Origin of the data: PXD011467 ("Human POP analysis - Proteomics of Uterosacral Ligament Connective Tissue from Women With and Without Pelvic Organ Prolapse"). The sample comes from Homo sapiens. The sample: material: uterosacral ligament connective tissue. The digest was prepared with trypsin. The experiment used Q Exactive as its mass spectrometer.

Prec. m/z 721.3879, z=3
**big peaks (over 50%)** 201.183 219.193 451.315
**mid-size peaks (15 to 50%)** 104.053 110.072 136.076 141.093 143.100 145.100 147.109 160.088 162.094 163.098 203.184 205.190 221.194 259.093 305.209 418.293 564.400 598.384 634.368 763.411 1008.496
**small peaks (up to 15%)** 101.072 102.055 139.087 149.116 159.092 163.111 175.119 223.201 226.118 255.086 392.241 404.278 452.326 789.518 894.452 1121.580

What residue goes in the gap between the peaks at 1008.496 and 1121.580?
Spacing 113.084 -> leucine or isoleucine (L/I), residue mass 113.084.

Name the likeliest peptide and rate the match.
[iTRAQ8plex]-SLEEMNINTDIFK[iTRAQ8plex] - secure

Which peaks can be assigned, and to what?
451.315 = y1, 763.411 = b4, 598.384 = y2, 1008.496 = b6, 634.368 = b3, 104.053 = M immonium, 1121.580 = b7, 894.452 = b5, 102.055 = E immonium, 392.241 = b1

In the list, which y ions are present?
y1 and y2.

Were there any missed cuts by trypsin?
No.

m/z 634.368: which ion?
That's b3 at m/z 634.368, in other words the first 3 residues (SLE), charge 1+.